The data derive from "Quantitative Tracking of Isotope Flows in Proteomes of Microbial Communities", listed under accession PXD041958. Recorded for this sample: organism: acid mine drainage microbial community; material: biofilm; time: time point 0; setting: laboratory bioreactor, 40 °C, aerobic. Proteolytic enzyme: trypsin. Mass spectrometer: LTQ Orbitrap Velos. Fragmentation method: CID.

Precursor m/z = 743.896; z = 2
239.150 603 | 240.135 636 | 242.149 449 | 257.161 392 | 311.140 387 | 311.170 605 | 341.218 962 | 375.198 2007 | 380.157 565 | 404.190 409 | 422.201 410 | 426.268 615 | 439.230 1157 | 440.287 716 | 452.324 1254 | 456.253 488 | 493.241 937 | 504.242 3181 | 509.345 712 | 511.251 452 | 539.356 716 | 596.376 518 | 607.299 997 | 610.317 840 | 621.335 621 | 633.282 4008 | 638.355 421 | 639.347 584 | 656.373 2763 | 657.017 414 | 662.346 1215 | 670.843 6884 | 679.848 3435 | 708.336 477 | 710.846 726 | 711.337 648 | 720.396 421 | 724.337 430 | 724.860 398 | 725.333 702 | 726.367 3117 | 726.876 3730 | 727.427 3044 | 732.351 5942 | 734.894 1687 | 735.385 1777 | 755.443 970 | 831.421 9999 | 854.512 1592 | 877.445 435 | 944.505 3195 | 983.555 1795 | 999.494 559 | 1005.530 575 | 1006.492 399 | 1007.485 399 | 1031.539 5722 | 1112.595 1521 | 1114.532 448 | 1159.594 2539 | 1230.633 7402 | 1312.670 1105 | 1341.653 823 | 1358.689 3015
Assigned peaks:
m/z 375.198: y3
m/z 504.242: y4
m/z 633.282: y5
m/z 732.351: y6
m/z 831.421: y7
m/z 944.505: y8
m/z 1031.539: y9
m/z 1159.594: y10
m/z 1230.633: y11
m/z 1358.689: y12
m/z 679.848: y12++
m/z 257.161: b2
m/z 456.253: b4
m/z 656.373: b6
m/z 755.443: b7
m/z 854.512: b8
m/z 983.555: b9
m/z 1112.595: b10
m/z 1312.670: b12
m/z 1341.653: y12-NH3
m/z 670.843: y12-H2O++
m/z 239.150: b2-H2O
m/z 240.135: b2-NH3
m/z 311.170: b3-NH3
m/z 439.230: b4-NH3
m/z 638.355: b6-H2O
m/z 639.347: b6-NH3
m/z 734.894: p-H2O++
m/z 735.385: p-NH3++
Call: KQAQSIVVEEAER (confident, 99%)
Measured neutral mass: 1485.777 Da; Order not fixed by the main ion series: A11-E12